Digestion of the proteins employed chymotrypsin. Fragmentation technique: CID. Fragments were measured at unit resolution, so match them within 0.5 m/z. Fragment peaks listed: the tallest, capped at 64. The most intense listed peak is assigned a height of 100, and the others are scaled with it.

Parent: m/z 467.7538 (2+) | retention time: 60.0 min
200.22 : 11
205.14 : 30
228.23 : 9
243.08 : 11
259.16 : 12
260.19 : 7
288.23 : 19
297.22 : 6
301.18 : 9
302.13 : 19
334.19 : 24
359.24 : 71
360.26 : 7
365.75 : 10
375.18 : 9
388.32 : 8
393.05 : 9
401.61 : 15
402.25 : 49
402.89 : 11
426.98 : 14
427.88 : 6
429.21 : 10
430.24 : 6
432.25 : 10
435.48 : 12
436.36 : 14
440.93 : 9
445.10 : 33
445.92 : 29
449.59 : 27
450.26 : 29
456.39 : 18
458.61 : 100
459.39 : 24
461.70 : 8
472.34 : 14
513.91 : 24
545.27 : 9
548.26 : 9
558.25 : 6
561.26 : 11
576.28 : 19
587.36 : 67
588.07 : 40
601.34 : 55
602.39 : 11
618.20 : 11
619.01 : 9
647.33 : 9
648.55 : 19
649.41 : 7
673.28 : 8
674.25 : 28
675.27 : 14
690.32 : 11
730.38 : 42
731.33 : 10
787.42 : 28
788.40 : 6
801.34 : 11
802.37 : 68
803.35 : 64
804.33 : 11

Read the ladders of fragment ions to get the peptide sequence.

The 2+ precursor ion, m/z 467.7538, has neutral mass 933.493 Da.

y-ion series, C-terminus onward, starting at 19.018 (water plus a proton):
y2 288.23: +269.21 = a gap, perhaps L/I + R
y3 359.24: +71.01 = A
y4 472.34: +113.10 = L/I
y5 601.34: +129.00 = E
y6 730.38: +129.04 = E
y7 787.42: +57.04 = G
Delta (MH+ - last y): 147.08 = F

The b ions, taken from the N-terminus, build up from a proton (1.007):
b2 205.14: +204.13 = a gap, perhaps F + G, or G + M(+15.99)
b3 334.19: +129.05 = E
b5 576.28: +242.09 = a gap, perhaps E + L/I, or K/Q + N
b6 647.33: +71.05 = A
Subtracting water and the last b ion from MH+: 269.16 = a gap, perhaps L/I + R

So far the sequence reads FGEELA{269.21}, with masses in place of the unread parts. L is written for L/I.

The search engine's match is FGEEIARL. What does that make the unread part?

269.21 = RL (calculated 269.185)
The peptide's calculated mass is 933.492 Da.

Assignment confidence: 99%
Ions assigned: 205.14 -> b(2), 288.23 -> y(2), 301.18 -> y(5)^2, 334.19 -> b(3), 359.24 -> y(3), 360.26 -> y(3) M+1, 365.75 -> y(6)^2, 402.25 -> b(7)^2, 458.61 -> prec-H2O^2, 472.34 -> y(4), 558.25 -> b(5)-H2O, 576.28 -> b(5), 601.34 -> y(5), 602.39 -> y(5) M+1, 647.33 -> b(6), 730.38 -> y(6), 731.33 -> y(6) M+1, 787.42 -> y(7), 788.40 -> y(7) M+1